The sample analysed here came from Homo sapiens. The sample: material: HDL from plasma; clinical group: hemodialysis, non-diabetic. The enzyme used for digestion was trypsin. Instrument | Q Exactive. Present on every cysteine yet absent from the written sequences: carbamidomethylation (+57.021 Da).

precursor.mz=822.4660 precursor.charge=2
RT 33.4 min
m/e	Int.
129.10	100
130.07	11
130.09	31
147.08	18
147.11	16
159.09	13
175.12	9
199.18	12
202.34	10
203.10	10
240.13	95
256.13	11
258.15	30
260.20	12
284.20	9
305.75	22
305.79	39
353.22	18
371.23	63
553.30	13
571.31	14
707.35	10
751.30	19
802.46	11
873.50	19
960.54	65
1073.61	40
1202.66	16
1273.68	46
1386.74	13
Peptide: EKIAELSATAQEIIK
Confidence: 99%
PTMs: none
Calculated mass: 1642.9142 Da
Error: +2.0 ppm
Backbone bonds with an ion: 9 of 14
Protein match: Apolipoprotein B-100 (APOB, P04114)
Residues: 4464-4478
Order not fixed by the main ion series: E1-K2, T9-I13
Assigned peaks:
- 129.10: y(1)-H2O
- 130.09: y(1)-NH3
- 147.11: y(1)
- 240.13: b(2)-H2O
- 258.15: b(2)
- 260.20: y(2)
- 353.22: b(3)-H2O
- 371.23: b(3)
- 553.30: b(5)-H2O
- 571.31: b(5)
- 802.46: y(7)
- 873.50: y(8)
- 960.54: y(9)
- 1073.61: y(10)
- 1202.66: y(11)
- 1273.68: y(12)